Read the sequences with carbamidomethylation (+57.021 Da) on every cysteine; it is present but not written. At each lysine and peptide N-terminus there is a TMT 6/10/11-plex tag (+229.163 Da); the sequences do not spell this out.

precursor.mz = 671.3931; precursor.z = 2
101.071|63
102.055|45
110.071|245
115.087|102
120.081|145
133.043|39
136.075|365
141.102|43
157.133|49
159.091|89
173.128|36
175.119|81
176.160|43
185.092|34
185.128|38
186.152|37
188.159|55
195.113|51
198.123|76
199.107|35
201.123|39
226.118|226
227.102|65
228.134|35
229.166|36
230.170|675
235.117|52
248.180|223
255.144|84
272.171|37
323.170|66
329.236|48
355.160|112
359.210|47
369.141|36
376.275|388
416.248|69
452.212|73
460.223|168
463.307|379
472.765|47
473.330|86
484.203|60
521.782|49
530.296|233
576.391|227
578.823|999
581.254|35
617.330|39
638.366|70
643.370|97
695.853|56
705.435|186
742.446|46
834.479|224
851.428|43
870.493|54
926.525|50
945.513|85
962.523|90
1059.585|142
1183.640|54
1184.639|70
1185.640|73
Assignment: WLNVQLSPR
Conf.: good, 90%
Modifications: only the fixed ones; Theoretical neutral mass: 1340.7768 Da; Precursor error: -3.8 ppm; Explained intensity: 19%; Bonds covered: 7 of 8; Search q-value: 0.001; Source protein: Carboxypeptidase N subunit 2 (CPN2, A6QP30); Protein's organism: Bos taurus; Order taken from the database: L2-N3
Explained peaks:
175.12,y1 +R
272.17,y2 +P
359.21,y3 +S
926.53,y8
416.25,b1 +W
643.37,b3 +LN
742.45,b4 +V
870.49,b5 +Q
255.14,y2-NH3
228.13,y4-NH3²⁺
101.07,Q immonium
159.09,W immonium
230.17,intact tag

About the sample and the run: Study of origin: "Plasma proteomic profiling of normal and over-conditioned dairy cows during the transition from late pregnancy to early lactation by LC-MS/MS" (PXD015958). In terms of species, the sample is from Bos taurus. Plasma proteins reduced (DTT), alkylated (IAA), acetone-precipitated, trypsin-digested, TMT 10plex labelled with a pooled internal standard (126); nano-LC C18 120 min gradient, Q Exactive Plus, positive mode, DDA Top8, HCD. Recorded for this sample: strain: Holstein; material: blood plasma. The proteins underwent trypsin digestion. Recorded on Q Exactive Plus.